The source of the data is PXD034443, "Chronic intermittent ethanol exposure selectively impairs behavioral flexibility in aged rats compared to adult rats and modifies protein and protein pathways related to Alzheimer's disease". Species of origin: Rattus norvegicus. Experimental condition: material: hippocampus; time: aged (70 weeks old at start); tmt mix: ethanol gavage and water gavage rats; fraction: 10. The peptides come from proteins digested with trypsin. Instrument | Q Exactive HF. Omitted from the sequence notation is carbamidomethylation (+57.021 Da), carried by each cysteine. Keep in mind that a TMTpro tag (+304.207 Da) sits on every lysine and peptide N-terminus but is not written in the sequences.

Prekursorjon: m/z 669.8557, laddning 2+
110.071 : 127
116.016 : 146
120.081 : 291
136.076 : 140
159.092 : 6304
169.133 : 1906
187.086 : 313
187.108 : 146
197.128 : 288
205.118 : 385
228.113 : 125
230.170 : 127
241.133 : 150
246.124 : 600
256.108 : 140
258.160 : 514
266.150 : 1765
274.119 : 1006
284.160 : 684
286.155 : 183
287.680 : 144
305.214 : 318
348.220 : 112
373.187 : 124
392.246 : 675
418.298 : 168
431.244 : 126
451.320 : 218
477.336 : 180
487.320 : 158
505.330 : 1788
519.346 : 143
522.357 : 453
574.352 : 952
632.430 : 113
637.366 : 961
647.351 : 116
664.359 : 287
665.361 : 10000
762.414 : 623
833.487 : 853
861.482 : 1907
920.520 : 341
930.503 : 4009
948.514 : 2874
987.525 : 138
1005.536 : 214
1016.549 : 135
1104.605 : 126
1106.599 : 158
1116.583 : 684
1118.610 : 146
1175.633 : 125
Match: SLCPVSWVS (secure)
PTMs: only the fixed ones; Theoretical neutral mass: 1337.6974 Da; Observed mass: 1337.697 Da; Residues the ladder does not order: V8-S9
Ions assigned: 159.092 is immonium W | 169.133 is int. PV-CO | 187.108 is y(2)-H2O | 197.128 is int. PV | 205.118 is y(2) | 246.124 is int. SW-CO | 256.108 is int. SW-H2O | 258.160 is int. WV-CO | 266.150 is int. PVS-H2O | 274.119 is int. SW | 284.160 is int. PVS | 286.155 is int. WV | 305.214 is tag ion | 373.187 is y(3)-H2O | 392.246 is b(1) | 477.336 is a(2) | 487.320 is b(2)-H2O | 505.330 is b(2) | 637.366 is a(3) | 647.351 is b(3)-H2O | 665.361 is b(3) | 762.414 is b(4) | 833.487 is a(5) | 861.482 is b(5) | 920.520 is a(6) | 930.503 is b(6)-H2O | 948.514 is b(6) | 1116.583 is b(7)-H2O